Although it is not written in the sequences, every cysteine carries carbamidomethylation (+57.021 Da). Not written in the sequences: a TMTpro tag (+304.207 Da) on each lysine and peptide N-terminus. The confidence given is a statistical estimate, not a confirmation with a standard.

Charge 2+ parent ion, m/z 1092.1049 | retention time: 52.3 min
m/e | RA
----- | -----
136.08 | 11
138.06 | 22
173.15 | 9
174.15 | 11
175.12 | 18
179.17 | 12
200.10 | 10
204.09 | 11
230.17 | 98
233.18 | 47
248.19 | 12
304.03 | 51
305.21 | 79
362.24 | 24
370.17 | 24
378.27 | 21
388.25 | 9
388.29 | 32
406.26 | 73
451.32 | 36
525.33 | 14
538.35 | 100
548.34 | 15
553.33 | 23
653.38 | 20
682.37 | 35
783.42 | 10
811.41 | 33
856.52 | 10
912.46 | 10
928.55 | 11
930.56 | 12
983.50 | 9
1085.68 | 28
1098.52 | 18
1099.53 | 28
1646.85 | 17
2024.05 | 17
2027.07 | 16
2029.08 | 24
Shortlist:
#1 TFEETADKDSK	99%
Modified residues: only the fixed ones
Elemental formula: C77[13C]21H158N16[15N]6O32
Monoisotopic mass: 2182.1939 Da
Precursor mass error: +0.6 ppm
Protein match: Bile acid-CoA:amino acid N-acyltransferase (Baat, Q63276)
Taxon: Rattus norvegicus
Order not fixed by the main ion series: none
Matched peaks:
305.21	tag ion
378.27	a1
406.26	b1
451.32	y1
525.33	a2
538.35	y2
553.33	b2
653.38	y3
682.37	b3
783.42	a4
811.41	b4
912.46	b5
983.50	b6
1085.68	y4
1098.52	b7

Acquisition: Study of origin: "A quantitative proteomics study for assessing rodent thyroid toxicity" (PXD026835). The sample is from Rattus norvegicus. Recorded for this sample: strain: Wistar (RjHan:WI), male; material: liver; fraction: 2. Proteins were subjected to digestion with trypsin. Mass spectrometer Q Exactive HF, fragmentation HCD.